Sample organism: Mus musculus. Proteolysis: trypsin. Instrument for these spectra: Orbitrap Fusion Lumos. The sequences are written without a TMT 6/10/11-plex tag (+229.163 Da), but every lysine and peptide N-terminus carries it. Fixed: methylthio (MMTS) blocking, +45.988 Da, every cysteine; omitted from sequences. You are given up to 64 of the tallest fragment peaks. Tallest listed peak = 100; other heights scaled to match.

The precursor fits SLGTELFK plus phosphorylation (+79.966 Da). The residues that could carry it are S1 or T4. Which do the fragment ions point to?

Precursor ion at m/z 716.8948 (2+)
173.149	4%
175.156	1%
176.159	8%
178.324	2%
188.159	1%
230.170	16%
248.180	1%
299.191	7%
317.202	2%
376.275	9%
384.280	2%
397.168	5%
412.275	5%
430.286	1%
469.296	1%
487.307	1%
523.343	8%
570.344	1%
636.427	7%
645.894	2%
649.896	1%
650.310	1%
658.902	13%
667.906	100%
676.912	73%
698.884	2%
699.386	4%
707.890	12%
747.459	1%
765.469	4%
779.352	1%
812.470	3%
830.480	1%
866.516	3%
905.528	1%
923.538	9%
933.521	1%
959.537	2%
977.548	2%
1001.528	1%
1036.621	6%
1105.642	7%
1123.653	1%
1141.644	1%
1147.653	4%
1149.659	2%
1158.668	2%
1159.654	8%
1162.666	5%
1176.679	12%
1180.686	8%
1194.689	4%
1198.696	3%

S[Phospho]LGTELFK, with S1 as the site. Ion(s) b1 at 397.168, y6 at 923.538 and y7 at 1036.621: match for S1, no match for T4.

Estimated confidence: 0.99
Explained peaks: 376.275 y1 | 523.343 y2 | 636.427 y3 | 765.469 y4 | 866.516 y5 | 923.538 y6 | 1036.621 y7 | 397.168 b1 | 747.459 y4-H2O | 905.528 y6-H2O | 412.275 b2-H3PO4 | 469.296 b3-H3PO4 | 570.344 b4-H3PO4 | 650.310 b4-H2O | 699.386 b5-H3PO4 | 779.352 b5-H2O | 812.470 b6-H3PO4 | 959.537 b7-H3PO4 | 667.906 precursor-H3PO4++ | 707.890 precursor-H2O++ | 230.170 cleaved tag